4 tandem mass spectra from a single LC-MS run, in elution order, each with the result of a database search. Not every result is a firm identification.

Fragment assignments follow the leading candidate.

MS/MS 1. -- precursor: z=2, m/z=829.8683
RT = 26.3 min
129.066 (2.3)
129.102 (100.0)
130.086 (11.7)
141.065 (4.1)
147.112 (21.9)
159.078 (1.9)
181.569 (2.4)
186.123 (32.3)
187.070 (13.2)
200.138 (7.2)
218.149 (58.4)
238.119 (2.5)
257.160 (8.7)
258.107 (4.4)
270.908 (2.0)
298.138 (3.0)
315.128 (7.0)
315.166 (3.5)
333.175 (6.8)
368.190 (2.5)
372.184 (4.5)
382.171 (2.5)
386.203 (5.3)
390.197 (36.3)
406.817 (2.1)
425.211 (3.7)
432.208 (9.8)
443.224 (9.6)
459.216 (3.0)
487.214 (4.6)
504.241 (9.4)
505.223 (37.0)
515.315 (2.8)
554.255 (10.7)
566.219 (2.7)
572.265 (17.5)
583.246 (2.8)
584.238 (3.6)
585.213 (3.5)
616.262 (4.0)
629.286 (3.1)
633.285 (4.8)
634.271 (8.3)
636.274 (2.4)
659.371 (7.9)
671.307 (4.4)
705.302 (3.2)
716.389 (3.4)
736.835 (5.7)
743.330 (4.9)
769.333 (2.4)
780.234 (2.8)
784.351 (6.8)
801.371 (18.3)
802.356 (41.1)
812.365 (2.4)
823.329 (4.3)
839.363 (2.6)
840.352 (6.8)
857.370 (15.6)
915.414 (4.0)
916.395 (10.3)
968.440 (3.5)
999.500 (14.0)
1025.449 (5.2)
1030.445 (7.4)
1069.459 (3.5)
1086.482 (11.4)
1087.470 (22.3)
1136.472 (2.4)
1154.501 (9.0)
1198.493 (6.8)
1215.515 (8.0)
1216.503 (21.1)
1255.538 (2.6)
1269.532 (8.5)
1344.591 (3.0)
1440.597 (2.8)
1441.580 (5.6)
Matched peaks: {"147.112": "y1", "218.149": "y2", "333.175": "y3", "390.197": "y4", "505.223": "y5", "634.271": "y6", "705.302": "y7", "802.356": "y8", "916.395": "y9", "1030.445": "y10", "1087.470": "y11", "1216.503": "y12", "1344.591": "y13", "736.835": "y15^2+", "187.070": "b2", "258.107": "b3", "315.128": "b4", "443.224": "b5", "572.265": "b6", "629.286": "b7", "743.330": "b8", "857.370": "b9", "1154.501": "b12", "1269.532": "b13", "1441.580": "b15", "129.102": "y1-H2O", "130.086": "y1-NH3", "200.138": "y2-H2O", "315.166": "y3-H2O", "372.184": "y4-H2O", "487.214": "y5-H2O", "784.351": "y8-H2O", "1069.459": "y11-H2O", "1198.493": "y12-H2O", "425.211": "b5-H2O", "554.255": "b6-H2O", "839.363": "b9-H2O", "840.352": "b9-NH3", "159.078": "a2", "129.066": "internal-AG", "186.123": "internal-GK", "257.160": "internal-AGK", "298.138": "internal-PAE", "386.203": "internal-AGKE", "585.213": "internal-PAEN[Deamidated]GD"}
Interpretation: ADAGKEGNNPAEN[Deamidated]GDAK
Conf.: high, 99%
Alternative assignments: none
Modified residues: deamidation on N13
Calculated mass: 1657.7180 Da
Bond coverage: 15 of 16

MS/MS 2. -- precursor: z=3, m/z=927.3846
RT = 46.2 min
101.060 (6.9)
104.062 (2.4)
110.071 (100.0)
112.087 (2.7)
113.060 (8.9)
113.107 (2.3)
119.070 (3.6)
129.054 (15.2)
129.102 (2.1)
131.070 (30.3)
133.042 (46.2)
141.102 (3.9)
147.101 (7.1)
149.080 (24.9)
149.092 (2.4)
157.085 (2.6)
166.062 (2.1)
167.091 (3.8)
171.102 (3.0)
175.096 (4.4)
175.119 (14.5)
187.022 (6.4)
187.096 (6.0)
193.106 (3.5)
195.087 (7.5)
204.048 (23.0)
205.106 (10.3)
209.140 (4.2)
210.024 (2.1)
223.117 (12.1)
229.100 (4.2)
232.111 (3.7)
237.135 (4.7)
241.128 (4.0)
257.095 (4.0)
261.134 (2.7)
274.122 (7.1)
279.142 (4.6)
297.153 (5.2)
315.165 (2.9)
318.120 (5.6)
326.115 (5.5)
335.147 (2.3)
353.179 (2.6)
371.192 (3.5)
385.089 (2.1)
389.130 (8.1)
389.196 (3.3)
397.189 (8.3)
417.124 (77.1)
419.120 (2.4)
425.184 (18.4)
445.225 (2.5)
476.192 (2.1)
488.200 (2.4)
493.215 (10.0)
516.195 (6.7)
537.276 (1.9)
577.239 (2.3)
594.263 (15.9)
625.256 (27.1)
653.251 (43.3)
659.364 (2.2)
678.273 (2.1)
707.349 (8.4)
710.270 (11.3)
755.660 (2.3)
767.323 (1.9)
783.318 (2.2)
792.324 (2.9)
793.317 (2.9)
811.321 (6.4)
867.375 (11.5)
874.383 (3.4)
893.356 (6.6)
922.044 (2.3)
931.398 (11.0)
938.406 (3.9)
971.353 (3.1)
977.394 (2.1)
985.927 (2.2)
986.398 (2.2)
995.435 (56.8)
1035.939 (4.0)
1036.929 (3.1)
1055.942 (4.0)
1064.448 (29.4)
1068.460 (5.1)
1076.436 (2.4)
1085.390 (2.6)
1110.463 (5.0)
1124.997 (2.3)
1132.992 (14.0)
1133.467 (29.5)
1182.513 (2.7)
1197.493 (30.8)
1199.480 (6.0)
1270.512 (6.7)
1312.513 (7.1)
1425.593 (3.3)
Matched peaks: no assignments
Interpretation: no reliable match

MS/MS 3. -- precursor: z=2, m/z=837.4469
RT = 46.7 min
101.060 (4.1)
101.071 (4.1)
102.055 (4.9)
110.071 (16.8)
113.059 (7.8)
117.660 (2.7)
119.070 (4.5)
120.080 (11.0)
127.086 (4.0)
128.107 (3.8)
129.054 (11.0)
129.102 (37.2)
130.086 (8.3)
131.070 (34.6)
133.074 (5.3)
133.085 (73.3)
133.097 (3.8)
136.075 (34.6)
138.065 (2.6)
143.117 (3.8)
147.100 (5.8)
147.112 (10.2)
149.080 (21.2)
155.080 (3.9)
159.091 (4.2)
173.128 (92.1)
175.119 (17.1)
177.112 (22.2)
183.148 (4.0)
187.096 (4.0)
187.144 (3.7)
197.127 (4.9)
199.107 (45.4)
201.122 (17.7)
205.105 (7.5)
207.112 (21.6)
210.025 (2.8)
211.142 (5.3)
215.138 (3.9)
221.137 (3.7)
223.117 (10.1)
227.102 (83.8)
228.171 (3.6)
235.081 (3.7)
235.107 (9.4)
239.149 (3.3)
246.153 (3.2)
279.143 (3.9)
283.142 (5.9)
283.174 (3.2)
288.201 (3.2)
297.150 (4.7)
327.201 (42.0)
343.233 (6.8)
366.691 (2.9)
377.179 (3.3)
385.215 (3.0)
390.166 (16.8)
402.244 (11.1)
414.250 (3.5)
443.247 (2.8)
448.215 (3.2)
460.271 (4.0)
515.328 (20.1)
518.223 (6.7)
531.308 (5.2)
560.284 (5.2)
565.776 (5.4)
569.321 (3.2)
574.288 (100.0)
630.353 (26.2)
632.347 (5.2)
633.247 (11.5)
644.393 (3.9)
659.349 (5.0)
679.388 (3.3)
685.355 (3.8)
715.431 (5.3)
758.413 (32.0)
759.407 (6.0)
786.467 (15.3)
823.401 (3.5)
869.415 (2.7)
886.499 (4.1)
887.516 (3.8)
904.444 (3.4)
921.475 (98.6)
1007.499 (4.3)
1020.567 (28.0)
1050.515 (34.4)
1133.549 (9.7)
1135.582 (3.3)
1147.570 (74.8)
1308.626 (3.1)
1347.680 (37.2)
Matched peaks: {"175.119": "y1", "288.201": "y2", "402.244": "y3", "515.328": "y4", "630.353": "y5", "758.413": "y6", "921.475": "y7", "1050.515": "y8", "1147.570": "y9", "574.288": "y9^2+", "1347.680": "y11", "385.215": "y3-NH3", "904.444": "y7-NH3", "565.776": "y9-NH3^2+", "143.117": "a2", "390.166": "internal-PEY", "518.223": "internal-PEYQ", "633.247": "internal-PEYQD", "101.071": "Imm-Q", "102.055": "Imm-E", "136.075": "Imm-Y"}
Interpretation: AVRSIPEYQDINLR
Conf.: high, 99%
Alternative assignments: none
Modified residues: none
Calculated mass: 1672.8897 Da
Bond coverage: 10 of 13

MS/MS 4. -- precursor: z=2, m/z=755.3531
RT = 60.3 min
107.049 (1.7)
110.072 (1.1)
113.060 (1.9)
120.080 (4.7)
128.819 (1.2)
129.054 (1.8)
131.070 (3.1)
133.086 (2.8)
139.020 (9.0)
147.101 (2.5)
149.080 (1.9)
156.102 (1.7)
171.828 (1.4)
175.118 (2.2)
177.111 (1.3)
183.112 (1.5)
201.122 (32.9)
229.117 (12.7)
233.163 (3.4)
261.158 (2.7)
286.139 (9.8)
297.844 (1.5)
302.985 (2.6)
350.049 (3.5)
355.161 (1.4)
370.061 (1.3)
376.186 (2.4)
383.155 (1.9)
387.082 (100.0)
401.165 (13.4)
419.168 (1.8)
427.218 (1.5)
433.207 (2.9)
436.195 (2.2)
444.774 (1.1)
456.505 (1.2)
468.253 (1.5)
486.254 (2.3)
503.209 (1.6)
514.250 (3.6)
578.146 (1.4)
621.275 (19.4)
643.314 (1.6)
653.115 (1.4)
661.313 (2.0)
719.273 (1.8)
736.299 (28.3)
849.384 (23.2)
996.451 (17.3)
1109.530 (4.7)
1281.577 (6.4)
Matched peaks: {"175.118": "y1", "436.195": "y3", "621.275": "y5", "736.299": "y6", "849.384": "y7", "996.451": "y8", "1109.530": "y9", "1281.577": "y11", "229.117": "b2", "286.139": "b3", "401.165": "b4", "514.250": "b5", "661.313": "b6", "419.168": "y3-NH3", "719.273": "y6-NH3", "383.155": "b4-H2O", "201.122": "a2", "486.254": "a5", "233.163": "internal-LF-CO", "261.158": "internal-LF", "376.186": "internal-DLF", "433.207": "internal-GDLF", "120.080": "Imm-F"}
Interpretation: DIGDLFLN[Deamidated]GQTC[Carbamidomethyl]R
Conf.: high, 99%
Alternative assignments: none
Modified residues: deamidation on N8 and carbamidomethylation on C12
Calculated mass: 1508.6929 Da
Bond coverage: 9 of 12

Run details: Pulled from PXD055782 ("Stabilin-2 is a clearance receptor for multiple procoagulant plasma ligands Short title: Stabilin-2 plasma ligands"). The sample originates from Homo sapiens. The proteins were cleaved with trypsin. Spectra were acquired by HCD fragmentation; the instrument was Q Exactive.